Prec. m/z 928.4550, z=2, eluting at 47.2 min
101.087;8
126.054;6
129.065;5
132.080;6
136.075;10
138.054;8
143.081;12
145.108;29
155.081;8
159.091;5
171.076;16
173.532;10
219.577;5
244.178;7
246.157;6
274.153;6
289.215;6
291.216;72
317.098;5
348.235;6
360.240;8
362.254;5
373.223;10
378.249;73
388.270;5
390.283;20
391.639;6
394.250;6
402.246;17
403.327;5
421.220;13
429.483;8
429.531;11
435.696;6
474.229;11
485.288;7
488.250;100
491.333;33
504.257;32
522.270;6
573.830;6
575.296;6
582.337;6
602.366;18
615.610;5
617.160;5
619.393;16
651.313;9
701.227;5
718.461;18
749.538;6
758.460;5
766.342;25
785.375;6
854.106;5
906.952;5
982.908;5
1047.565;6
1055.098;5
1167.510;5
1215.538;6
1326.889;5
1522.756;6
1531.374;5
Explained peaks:
* 291.216 = y1
* 378.249 = y2
* 491.333 = y3
* 619.393 = y4
* 718.461 = y5
* 244.178 = b1
* 373.223 = b2
* 488.250 = b3
* 651.313 = b4
* 766.342 = b5
* 360.240 = y2-18
* 602.366 = y4-17
* 143.081 = AA internal
* 136.075 = immonium Y
Possible peptides: {"(itraq4)-VEDYDAADDVQLSK(itraq4)": 0.99}
Modified residues: an iTRAQ 4-plex tag on the N-terminus and an iTRAQ 4-plex tag on K14
Molecular formula: C74[13C]6H126N18[15N]2O30
Share of listed intensity explained: 51%
Cleavages seen: 10 of 13
From protein: Basal cell adhesion molecule (BCAM, P50895)
Organism: Homo sapiens

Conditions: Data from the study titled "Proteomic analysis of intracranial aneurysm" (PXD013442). Species: Homo sapiens. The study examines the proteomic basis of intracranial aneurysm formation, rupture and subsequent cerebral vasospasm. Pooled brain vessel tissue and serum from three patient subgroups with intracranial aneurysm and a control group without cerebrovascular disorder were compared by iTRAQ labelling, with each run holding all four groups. Experimental condition: material: brain vessel tissue; groups in itraq mix: control and three intracranial aneurysm subgroups (pooled). The digestion used trypsin. Instrument: LTQ Orbitrap (fragmentation by HCD).